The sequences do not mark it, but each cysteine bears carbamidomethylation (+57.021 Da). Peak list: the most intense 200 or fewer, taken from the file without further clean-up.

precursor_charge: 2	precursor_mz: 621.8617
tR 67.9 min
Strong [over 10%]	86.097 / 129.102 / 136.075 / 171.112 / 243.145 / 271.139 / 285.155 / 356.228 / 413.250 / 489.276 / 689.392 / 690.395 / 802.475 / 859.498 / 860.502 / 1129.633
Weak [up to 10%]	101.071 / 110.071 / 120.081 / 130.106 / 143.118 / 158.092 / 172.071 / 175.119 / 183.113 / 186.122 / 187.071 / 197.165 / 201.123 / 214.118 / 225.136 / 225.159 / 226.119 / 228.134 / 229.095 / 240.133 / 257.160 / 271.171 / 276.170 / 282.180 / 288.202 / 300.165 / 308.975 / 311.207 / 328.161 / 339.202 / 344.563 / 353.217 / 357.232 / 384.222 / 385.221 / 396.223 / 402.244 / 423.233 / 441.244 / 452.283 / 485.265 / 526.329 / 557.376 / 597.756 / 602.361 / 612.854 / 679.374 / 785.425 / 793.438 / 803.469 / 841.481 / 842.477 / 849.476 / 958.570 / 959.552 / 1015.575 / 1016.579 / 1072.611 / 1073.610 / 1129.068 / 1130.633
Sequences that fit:
* IGGGVGISLSNLR 99%
Modified residues: none | Precursor mass error: -0.3 ppm | Share of listed intensity explained: 78% | Backbone bonds with an ion: 12 of 12 | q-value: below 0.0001 | Order not shown by the fragments: none
Peak annotations:
m/z 86.097: L/I immonium
m/z 143.118: a2
m/z 158.092: y1-NH3
m/z 171.112: b2
m/z 172.071: int(GGG)
m/z 175.119: y1
m/z 183.113: int(IS-H2O)
m/z 201.123: int(IS)
m/z 214.118: int(GGV)
m/z 228.134: b3
m/z 257.160: a4
m/z 271.139: int(GGGV)
m/z 285.155: b4
m/z 288.202: y2
m/z 356.228: a5
m/z 357.232: a5 isotope
m/z 384.222: b5
m/z 402.244: y3
m/z 413.250: a6
m/z 423.233: b6-H2O
m/z 441.244: b6
m/z 489.276: y4
m/z 602.361: y5
m/z 612.854: precursor-H2O^2
m/z 689.392: y6
m/z 690.395: y6 isotope
m/z 802.475: y7
m/z 841.481: b10
m/z 842.477: y8-NH3
m/z 859.498: y8
m/z 860.502: y8 isotope
m/z 958.570: y9
m/z 1072.611: y11
m/z 1073.610: y11 isotope
m/z 1129.633: y12
m/z 1130.633: y12 isotope

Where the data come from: In terms of species, the sample is from Streptococcus mutans serotype C. Bligh and Dyer protein extraction, trypsin/Lys-C digestion, nanoLC on C18 with a 260 min gradient, Q Exactive HF Orbitrap, label-free, data-dependent acquisition. Sample conditions: material: cytoplasmic membrane; medium: Terleckyj defined medium; genotype: sfp deletion. The protease used was trypsin. The mass spectrometer was Q Exactive HF.